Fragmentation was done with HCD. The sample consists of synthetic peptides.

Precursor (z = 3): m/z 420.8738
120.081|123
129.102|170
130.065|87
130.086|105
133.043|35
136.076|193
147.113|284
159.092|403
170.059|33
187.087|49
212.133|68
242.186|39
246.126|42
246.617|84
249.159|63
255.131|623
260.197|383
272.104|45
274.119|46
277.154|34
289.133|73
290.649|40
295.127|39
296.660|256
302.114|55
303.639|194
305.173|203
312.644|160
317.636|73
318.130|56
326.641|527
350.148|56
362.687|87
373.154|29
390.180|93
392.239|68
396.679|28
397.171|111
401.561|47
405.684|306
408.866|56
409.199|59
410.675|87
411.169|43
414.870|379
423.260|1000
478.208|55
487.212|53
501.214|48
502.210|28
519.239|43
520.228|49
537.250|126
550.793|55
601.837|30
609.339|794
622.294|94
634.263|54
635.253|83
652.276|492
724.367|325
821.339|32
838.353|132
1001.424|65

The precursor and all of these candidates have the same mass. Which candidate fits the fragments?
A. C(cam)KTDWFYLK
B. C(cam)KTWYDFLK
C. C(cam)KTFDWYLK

Select C (C(cam)KTFDWYLK).

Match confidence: very strong
Ions assigned: y3 (423.260) | y4 (609.339) | b5++ (326.641) | b5 (652.276) | imm W (159.092) | y2 (260.197) | p-H2O+++ (414.870) | y5 (724.367) | y1 (147.113) | y4-NH3++ (296.660) | y4++ (305.173) | imm Y (136.076) | y1-H2O (129.102) | b6 (838.353) | b4 (537.250) | imm F (120.081) | y1-NH3 (130.086) | b3 (390.180) | y5++ (362.687) | b6-H2O++ (410.675) | b5-NH3 (635.253) | b5-H2O++ (317.636) | b2 (289.133) | y3++ (212.133) | b7 (1001.424) | internal YL-CO (249.159) | b5-NH3++ (318.130) | internal WY (350.148) | y8++ (550.793) | internal DW (302.114) | b5-H2O (634.263) | b7++ (501.214) | internal DW-CO (274.119) | b2-NH3 (272.104) | b4-H2O (519.239) | b6-NH3++ (411.169) | y2-H2O (242.186) | a1 (133.043) | internal YL (277.154) | b3-NH3 (373.154)